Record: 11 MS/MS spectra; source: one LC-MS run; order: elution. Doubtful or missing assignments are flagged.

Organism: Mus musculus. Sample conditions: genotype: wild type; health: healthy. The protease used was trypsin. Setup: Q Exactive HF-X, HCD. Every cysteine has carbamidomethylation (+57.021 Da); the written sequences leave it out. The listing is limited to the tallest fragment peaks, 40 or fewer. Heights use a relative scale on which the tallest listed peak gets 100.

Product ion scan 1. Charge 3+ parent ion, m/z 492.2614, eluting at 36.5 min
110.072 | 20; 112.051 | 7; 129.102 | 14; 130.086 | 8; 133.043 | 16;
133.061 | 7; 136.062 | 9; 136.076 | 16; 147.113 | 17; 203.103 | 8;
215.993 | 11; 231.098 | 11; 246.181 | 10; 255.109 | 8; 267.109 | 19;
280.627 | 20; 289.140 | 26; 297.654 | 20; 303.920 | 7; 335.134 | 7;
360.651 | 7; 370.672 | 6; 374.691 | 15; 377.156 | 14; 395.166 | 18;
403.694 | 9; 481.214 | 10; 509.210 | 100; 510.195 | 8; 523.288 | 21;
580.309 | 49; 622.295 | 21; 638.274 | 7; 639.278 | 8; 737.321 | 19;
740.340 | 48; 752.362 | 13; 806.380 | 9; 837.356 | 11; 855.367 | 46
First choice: IKQEAVPSCTVSR, toss-up, 60%
Measured neutral mass: 1473.762 Da
Assigned peaks: 133.043: C(cam) immonium, 403.694: y7++, 622.295: y5, 806.380: y7
Another precursor seems to contribute: HEQNIDCGGGYVK (3+), giving 147.113: y1, 246.181: y2, 267.109: b2, 395.166: b3, 509.210: b4, 523.288: y5, 580.309: y6, 737.321: b6, 740.340: y7, 855.367: y8

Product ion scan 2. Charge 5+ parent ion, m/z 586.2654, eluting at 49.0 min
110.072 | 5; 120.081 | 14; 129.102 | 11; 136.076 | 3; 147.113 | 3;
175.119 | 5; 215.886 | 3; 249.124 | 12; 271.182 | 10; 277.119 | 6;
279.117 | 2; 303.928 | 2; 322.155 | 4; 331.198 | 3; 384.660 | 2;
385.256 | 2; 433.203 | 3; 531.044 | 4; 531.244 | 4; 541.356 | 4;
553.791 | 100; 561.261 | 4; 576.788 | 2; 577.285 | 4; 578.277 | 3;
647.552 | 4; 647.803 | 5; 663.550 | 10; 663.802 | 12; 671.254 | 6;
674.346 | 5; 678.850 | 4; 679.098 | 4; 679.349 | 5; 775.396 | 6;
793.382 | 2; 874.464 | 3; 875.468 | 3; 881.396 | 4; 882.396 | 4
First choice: FEPGQSHAGVVQYSHNQMQEHVDM(ox)R, toss-up, 50%; FEPGQSHAGVVQYSHNQM(ox)QEHVDMR, long shot, 10%
Measured neutral mass: 2926.291 Da
Assigned peaks (first sequence): 110.072: H immonium, 120.081: F immonium, 136.076: Y immonium, 175.119: y1, 249.124: a2, 277.119: b2, 322.155: y2, 531.044: y23^5, 531.244: y23^5 isotope

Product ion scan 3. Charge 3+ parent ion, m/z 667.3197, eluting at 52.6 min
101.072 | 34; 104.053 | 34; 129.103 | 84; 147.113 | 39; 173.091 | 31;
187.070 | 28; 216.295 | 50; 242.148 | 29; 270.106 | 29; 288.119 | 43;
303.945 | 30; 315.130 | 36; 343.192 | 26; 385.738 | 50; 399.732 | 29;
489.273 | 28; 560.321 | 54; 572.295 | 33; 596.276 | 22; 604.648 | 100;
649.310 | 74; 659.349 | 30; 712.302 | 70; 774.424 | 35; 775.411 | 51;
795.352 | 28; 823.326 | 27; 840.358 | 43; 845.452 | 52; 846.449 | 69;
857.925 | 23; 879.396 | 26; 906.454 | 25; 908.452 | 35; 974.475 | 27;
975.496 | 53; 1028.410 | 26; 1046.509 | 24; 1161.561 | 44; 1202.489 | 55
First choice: KGRPM(ox)VISSGMQSMDTMK, very likely, 90%
Calculated mass: 1998.9359 Da | Protein match: N-acetylneuraminate-9-phosphate synthase (Nans, Q99J77) | Species: Mus musculus | Measured neutral mass: 1998.937 Da
Assigned peaks: 101.072: Q immonium, 104.053: M immonium, 129.103: y1-H2O, 147.113: y1, 343.192: b6++, 399.732: b7++, 572.295: b11-NH3++, 712.302: y6, 823.326: y7-NH3, 840.358: y7, 1028.410: y9, 1202.489: y11

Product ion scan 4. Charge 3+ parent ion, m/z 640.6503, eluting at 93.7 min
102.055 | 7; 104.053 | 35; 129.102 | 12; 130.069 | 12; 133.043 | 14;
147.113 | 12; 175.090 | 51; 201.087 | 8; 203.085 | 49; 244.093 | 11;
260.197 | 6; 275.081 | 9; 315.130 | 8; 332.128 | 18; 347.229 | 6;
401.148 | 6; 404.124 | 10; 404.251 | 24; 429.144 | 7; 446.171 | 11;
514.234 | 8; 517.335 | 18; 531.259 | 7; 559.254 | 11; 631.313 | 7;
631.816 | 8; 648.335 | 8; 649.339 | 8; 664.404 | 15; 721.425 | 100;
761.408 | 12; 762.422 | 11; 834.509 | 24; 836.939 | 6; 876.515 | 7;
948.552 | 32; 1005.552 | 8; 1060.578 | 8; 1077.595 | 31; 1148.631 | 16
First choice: CSELEEELKNVTNNLK, toss-up, 60%
Measured neutral mass: 1918.929 Da
Assigned peaks: 102.055: E immonium, 129.102: y1-H2O, 133.043: a1, 147.113: y1, 260.197: y2, 836.939: y14++
Another precursor seems to contribute: MAENLGFLGSLK (2+), giving 203.085: b2, 332.128: b3, 347.229: y3, 404.251: y4, 446.171: b4, 517.335: y5, 559.254: b5, 664.404: y6, 721.425: y7, 834.509: y8, 948.552: y9, 1077.595: y10, 1148.631: y11

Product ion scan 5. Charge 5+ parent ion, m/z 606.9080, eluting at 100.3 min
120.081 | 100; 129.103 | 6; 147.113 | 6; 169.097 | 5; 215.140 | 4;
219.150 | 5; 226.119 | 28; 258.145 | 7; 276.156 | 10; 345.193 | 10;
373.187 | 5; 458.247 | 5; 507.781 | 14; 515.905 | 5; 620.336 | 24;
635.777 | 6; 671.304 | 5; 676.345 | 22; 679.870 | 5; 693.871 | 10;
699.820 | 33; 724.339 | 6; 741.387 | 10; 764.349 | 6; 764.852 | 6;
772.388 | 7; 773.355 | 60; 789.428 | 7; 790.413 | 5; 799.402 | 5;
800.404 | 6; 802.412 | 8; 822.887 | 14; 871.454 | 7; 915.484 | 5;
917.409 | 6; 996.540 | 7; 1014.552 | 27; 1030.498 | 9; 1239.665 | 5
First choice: EHWVHILVPAGFVFGCYLDRKDDEK, very likely, 90%
Calculated mass: 3029.4858 Da | Protein match: NADH dehydrogenase [ubiquinone] 1 beta subcomplex subunit 1 (Ndufb1, P0DN34) | Species: Mus musculus | Measured neutral mass: 3029.504 Da
Assigned peaks: 120.081: F immonium, 129.103: y1-H2O, 147.113: y1, 169.097: int(PA), 226.119: int(PAG), 258.145: y2-H2O, 276.156: y2, 373.187: int(PAGF), 458.247: b7++, 507.781: b8++, 515.905: y12+++, 620.336: b11++, 671.304: y10++, 693.871: b12++, 699.820: y11++, 764.349: y12-H2O++, 764.852: y12-H2O++ isotope, 772.388: y6-H2O, 773.355: y12++, 790.413: y6, 822.887: y13++, 915.484: b7, 996.540: b8-H2O, 1014.552: b8, 1239.665: b11

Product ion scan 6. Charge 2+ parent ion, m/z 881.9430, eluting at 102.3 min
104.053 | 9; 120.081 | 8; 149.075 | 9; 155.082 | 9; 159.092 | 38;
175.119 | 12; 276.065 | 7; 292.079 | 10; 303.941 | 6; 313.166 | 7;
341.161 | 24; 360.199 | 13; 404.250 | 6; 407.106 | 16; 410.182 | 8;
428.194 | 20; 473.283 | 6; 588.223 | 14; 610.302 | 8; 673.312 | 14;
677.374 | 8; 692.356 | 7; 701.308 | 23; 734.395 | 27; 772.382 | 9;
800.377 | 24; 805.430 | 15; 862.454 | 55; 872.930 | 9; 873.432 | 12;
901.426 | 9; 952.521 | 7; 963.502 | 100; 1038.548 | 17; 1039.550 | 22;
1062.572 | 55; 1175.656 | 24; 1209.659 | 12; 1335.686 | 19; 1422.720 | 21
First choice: PGWSCLVTGAGGFLGQR, near certain, 99%
Calculated mass: 1761.8621 Da | Measured neutral mass: 1761.871 Da
Assigned peaks: 120.081: F immonium, 155.082: b2, 159.092: W immonium, 175.119: y1, 313.166: a3, 341.161: b3, 360.199: y3, 410.182: b4-H2O, 428.194: b4, 473.283: y4, 588.223: b5, 673.312: a6, 677.374: y6, 701.308: b6, 734.395: y7, 772.382: a7, 800.377: b7, 805.430: y8, 862.454: y9, 872.930: parent-H2O++, 873.432: parent-NH3++, 901.426: b8, 963.502: y10, 1062.572: y11, 1175.656: y12, 1335.686: y13, 1422.720: y14

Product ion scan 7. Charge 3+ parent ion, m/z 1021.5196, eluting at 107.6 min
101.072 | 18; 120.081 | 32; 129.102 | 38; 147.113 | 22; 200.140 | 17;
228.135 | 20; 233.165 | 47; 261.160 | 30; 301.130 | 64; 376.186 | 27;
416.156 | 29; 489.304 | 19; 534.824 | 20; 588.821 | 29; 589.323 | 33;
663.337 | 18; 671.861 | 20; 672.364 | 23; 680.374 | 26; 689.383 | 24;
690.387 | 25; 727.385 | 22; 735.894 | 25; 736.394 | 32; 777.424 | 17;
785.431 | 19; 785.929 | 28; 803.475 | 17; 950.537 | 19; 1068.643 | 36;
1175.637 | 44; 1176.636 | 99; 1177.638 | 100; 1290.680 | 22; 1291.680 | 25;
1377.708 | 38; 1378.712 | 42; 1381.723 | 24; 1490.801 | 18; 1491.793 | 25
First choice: YHDFGCALLANLFASEGQPGKVIEVQAK, toss-up, 60%
Measured neutral mass: 3061.537 Da
Assigned peaks: 101.072: Q immonium, 120.081: F immonium, 129.102: y1-H2O, 147.113: y1, 200.140: y2-H2O, 301.130: b2, 416.156: b3, 534.824: y10++, 1068.643: y10, 1381.723: y26++

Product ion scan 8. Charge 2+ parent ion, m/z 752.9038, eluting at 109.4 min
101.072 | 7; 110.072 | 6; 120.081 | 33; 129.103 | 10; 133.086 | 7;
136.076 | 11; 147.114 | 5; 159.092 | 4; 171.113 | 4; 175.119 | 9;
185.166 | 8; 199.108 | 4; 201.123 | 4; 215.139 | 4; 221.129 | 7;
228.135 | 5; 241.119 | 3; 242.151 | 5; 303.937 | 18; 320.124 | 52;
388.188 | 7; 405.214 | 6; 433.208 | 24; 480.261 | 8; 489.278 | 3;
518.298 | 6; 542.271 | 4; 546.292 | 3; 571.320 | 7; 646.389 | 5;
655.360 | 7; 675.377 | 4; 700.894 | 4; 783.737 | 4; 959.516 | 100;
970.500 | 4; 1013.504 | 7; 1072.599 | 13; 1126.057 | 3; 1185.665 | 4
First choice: DGFLLPTDLSSLAR, very likely, 90%
Calculated mass: 1503.7933 Da | Protein match: MIF4G domain-containing protein (Mif4gd, Q3UBZ5) | Species: Mus musculus | Measured neutral mass: 1503.793 Da
Assigned peaks: 120.081: F immonium, 171.113: int(PT-CO), 175.119: y1, 199.108: int(PT), 201.123: int(LS), 320.124: b3, 405.214: a4, 433.208: b4, 480.261: y9++, 518.298: a5, 546.292: b5, 646.389: y6, 959.516: y9, 1072.599: y10

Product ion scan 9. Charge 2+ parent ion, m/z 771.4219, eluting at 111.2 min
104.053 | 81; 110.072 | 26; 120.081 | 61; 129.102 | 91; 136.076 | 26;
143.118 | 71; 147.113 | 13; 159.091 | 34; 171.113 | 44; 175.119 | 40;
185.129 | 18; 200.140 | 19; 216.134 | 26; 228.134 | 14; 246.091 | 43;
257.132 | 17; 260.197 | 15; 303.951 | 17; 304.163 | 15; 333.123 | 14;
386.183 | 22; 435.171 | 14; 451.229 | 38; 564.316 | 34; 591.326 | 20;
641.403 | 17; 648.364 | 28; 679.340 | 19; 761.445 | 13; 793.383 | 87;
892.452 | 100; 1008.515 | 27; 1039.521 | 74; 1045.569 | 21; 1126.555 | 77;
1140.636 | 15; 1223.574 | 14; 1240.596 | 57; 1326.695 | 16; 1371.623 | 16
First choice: SKWSFLFSLADLK, very likely, 90%
Calculated mass: 1540.8290 Da | Protein match: TBC1 domain family member 15 (Tbc1d15, Q9CXF4) | Species: Mus musculus | Measured neutral mass: 1540.829 Da
Assigned peaks: 120.081: F immonium, 129.102: y1-H2O, 147.113: y1, 159.091: W immonium, 216.134: b2, 260.197: y2, 1140.636: y10, 1326.695: y11

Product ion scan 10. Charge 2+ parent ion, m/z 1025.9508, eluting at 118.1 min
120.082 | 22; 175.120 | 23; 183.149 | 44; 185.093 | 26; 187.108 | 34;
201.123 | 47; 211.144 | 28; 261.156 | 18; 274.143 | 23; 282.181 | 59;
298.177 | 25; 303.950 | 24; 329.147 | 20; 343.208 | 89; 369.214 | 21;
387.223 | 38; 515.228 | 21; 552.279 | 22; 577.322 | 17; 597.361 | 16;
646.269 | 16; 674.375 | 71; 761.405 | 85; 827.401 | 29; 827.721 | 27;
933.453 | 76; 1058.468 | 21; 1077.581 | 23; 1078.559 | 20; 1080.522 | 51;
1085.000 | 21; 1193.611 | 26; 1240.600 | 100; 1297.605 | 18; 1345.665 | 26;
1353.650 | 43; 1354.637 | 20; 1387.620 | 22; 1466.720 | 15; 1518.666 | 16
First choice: SGTTWMSEIMDM(ox)IYQGGK, toss-up, 50%; SGTTWMSEIM(ox)DMIYQGGK, toss-up, 40%
Protein match: Sulfotransferase (Sult1a1, E9QNL5) | Species: Mus musculus | Measured neutral mass: 2049.887 Da
Assigned peaks (first sequence): 187.108: y2-NH3, 261.156: y3, 329.147: b4-H2O, 515.228: b5-H2O, 552.279: y5, 646.269: b6-H2O, 1058.468: y9, 1387.620: y12, 1518.666: y13

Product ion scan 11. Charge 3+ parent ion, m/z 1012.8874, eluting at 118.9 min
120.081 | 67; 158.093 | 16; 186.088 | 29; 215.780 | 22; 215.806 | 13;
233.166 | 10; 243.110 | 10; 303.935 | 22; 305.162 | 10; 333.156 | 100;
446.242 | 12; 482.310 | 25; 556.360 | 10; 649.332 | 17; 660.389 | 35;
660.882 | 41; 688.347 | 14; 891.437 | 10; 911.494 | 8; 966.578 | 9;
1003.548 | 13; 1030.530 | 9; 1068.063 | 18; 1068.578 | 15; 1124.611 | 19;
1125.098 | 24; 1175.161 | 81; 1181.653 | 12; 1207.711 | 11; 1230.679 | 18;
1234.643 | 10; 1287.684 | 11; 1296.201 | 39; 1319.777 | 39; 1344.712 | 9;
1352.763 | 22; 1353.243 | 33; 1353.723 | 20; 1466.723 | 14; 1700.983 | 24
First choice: NAFINQPTAELHPNGLPPSYTIILLFR, toss-up, 60%
Measured neutral mass: 3035.640 Da
Assigned peaks: 120.081: F immonium, 158.093: a2, 186.088: b2, 243.110: int(NQ), 305.162: a3, 333.156: b3, 446.242: b4, 649.332: int(PTAELH), 660.389: y11++, 688.347: b6, 1175.161: y21++, 1230.679: y22-NH3++, 1287.684: y23-NH3++, 1296.201: y23++, 1319.777: y11, 1352.763: y24++, 1700.983: y15